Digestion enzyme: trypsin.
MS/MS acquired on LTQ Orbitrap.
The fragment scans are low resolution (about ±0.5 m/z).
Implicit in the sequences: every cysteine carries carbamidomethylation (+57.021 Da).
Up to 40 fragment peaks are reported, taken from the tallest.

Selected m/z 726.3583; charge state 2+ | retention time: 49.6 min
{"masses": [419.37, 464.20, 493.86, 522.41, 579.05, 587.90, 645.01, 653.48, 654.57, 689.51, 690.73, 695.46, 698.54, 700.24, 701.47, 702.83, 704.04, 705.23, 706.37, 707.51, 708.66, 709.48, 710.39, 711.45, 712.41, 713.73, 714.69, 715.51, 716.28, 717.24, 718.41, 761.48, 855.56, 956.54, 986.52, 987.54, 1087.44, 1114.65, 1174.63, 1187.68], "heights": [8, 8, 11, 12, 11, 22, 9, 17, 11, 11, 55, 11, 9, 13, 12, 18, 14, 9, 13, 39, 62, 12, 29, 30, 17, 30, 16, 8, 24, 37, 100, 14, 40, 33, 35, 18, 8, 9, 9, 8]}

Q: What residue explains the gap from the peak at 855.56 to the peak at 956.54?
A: The peaks are 100.98 apart, matching threonine (T) with residue mass 101.05.

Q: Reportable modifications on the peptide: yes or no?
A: No, nothing to report.

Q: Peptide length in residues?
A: Peptide length = 12 residues.

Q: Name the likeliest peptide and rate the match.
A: YNSMTHPVAIYR (99%)

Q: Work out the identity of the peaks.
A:
522.41	y4+
579.05	y10-H2O++ or b5-H2O+
587.90	y10++
645.01	y11++
706.37	a6+
716.28	b6-H2O+
717.24	parent-H2O++
718.41	y6+
855.56	y7+
956.54	y8+
1087.44	y9+
1114.65	b10+
1174.63	y10+

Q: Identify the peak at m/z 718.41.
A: The ion y6+ accounts for m/z 718.41: the last 6 residues (PVAIYR), charge 1+.

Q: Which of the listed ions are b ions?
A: b10.